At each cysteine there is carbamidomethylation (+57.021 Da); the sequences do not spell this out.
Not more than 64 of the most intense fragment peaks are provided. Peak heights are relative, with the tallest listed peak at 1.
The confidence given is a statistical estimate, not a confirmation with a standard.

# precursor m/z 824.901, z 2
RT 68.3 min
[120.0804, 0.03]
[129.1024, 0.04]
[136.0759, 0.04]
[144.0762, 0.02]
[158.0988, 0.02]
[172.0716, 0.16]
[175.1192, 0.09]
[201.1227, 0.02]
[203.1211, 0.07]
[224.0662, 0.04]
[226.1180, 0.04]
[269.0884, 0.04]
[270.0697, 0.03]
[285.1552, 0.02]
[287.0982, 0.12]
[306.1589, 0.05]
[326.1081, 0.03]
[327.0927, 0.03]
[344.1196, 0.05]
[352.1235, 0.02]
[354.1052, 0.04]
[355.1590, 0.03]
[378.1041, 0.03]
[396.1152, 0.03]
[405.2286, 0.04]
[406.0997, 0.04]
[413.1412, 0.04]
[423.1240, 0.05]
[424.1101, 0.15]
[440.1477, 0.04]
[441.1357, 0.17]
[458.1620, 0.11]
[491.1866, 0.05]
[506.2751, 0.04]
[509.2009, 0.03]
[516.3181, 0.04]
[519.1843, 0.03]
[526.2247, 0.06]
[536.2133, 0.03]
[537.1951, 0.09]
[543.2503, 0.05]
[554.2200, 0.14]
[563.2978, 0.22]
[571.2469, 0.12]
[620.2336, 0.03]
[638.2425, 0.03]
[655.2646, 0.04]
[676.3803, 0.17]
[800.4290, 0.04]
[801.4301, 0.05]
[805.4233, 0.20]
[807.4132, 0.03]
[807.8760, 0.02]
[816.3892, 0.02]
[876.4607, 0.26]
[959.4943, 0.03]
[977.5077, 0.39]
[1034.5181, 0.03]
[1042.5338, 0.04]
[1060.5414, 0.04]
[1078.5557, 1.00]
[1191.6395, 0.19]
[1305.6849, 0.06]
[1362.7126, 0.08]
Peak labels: 144.0762 (a2); 172.0716 (b2); 175.1192 (y1); 201.1227 (internal TV); 269.0884 (b3-H2O); 270.0697 (b3-NH3); 285.1552 (internal GNI); 287.0982 (b3); 306.1589 (y2); 326.1081 (b4-H2O); 327.0927 (b4-NH3); 344.1196 (b4); 405.2286 (y3); 440.1477 (b5-H2O); 441.1357 (b5-NH3); 458.1620 (b5); 506.2751 (y4); 543.2503 (a6); 554.2200 (b6-NH3); 563.2978 (y5); 571.2469 (b6); 655.2646 (b7-NH3); 676.3803 (y6); 805.4233 (y7); 816.3892 (precursor-NH3++); 876.4607 (y8); 959.4943 (y9-H2O); 977.5077 (y9); 1060.5414 (y10-H2O); 1078.5557 (y10); 1191.6395 (y11); 1305.6849 (y12); 1362.7126 (y13)
Proposed peptide: NGDGNITTAELGTVMR
Conf.: 99%
Calculated monoisotopic mass: 1647.7886 Da
Intensity explained: 75%
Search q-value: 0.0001
Taxon: Giardia intestinalis
Observed mass: 1647.787 Da
Residues the ladder does not order: N1-G2

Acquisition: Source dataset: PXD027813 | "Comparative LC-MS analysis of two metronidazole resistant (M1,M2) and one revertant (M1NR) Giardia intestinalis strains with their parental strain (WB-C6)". Species sampled: Giardia lamblia ATCC 50803. Recorded for this sample: material: trophozoite cells; medium: TYI-S-33; strain: WB-C6; genotype: parental, metronidazole sensitive. Proteolysis: trypsin. MS instrument: Q Exactive Plus | fragmentation: HCD.